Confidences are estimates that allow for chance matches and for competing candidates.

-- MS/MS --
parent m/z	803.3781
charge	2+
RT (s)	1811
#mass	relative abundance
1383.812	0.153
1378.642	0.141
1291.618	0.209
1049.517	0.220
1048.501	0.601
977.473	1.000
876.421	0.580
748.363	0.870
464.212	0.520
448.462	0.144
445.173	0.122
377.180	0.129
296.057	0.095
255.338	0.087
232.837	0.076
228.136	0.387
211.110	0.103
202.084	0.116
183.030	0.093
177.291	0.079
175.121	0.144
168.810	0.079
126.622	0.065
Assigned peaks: y1 +R (175.121) | y3 +SD (377.180) | y4 +S (464.212) | y7 +GNI (748.363) | y8 +Q (876.421) | y9 +T (977.473) | y10 +A (1048.501) | y13 +SDQ (1378.642) | b2 +IN (228.136) | b2-NH3 (211.110) | internal-NS (202.084) | internal-NSDQ (445.173)
Proposed sequence: INSDQATQGNISSDR
Posterior probability: 0.99
PTMs: none; Formula: C62H104N22O28; Explained intensity: 78%; Backbone bonds with an ion: 8 of 14; Protein: Sister chromatid cohesion protein PDS5 homolog A (PDS5A, Q29RF7); Residues: 1221-1235; Organism: Homo sapiens; Measured neutral mass: 1604.742 Da

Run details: Organism: Homo sapiens. The experiment used HCD for fragmentation.